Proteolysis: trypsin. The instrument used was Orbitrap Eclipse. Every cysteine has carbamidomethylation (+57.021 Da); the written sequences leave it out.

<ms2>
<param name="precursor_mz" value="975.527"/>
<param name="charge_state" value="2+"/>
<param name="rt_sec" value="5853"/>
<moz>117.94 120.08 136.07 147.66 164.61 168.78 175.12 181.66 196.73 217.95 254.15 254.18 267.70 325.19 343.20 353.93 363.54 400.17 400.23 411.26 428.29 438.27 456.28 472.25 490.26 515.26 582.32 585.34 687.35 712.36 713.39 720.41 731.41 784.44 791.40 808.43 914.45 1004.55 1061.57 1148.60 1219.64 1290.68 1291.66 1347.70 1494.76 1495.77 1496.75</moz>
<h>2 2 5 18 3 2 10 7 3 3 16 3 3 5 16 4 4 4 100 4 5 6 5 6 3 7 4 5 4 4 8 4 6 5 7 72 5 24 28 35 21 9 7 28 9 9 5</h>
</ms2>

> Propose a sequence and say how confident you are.
GTLALFGAASGPVPPVDPQR
Posterior probability: 99%

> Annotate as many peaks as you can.
y3: 400.23
y7: 808.43
y11: 1148.60
y10: 1061.57
y14: 1347.70
y9: 1004.55
y12: 1219.64
b4: 343.20
b3-H2O: 254.15
y1: 175.12
y13: 1290.68
y15 13C: 1495.77
y15: 1494.76
b8-H2O: 713.39
y7-NH3: 791.40
y4: 515.26
b8: 731.41
b5-H2O: 438.27
b9-H2O: 784.44
b6-H2O: 585.34
b4-H2O: 325.19
b5: 456.28
F immonium: 120.08

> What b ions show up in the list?
b4, b5 and b8.

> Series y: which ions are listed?
y1, y3, y4, y7, y9, y10, y11, y12, y13, y14 and y15.